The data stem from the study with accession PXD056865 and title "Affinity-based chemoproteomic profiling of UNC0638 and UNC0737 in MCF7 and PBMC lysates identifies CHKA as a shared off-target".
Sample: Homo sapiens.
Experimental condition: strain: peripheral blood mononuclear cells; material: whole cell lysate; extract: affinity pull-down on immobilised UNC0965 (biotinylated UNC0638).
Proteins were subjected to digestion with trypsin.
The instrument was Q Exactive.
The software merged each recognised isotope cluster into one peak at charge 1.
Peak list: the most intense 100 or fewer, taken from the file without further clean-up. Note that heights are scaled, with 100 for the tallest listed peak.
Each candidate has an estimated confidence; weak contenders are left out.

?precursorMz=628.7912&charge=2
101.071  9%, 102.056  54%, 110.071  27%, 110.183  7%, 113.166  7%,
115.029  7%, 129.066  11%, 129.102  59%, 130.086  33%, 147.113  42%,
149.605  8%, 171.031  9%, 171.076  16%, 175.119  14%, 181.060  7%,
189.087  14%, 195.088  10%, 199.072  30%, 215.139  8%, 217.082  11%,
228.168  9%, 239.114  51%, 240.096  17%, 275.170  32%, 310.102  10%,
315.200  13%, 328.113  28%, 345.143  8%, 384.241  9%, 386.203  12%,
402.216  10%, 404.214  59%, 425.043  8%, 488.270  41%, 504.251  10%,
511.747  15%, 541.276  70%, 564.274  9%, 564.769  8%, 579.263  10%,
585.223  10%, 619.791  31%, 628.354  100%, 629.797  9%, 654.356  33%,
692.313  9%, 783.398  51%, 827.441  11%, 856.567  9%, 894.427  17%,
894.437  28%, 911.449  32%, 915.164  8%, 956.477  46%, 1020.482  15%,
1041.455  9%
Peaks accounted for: 147.11 y1, 275.17 y3, 404.21 y4, 541.28 y5, 654.36 y6, 783.40 y7, 911.45 y8, 564.27 y10^2+, 217.08 b2, 129.10 y1-H2O, 130.09 y1-NH3, 386.20 y4-H2O, 894.43 y8-NH3, 511.75 y9-H2O^2+, 199.07 b2-H2O, 328.11 b3-H2O, 102.06 a1, 189.09 a2, 619.79 precursor-H2O^2+, 129.07 int. GA, 101.07 imm. Q, 110.07 imm. H
Match: ESEQELHEGAK (confidence 0.99)
Modifications: none; Formula: C51H81N15O22; Monoisotopic mass: 1255.5681 Da; Error: -0.2 ppm; Matched intensity: 55%; Protein: NFX1-type zinc finger-containing protein 1 (ZNFX1, Q9P2E3); Protein's organism: Homo sapiens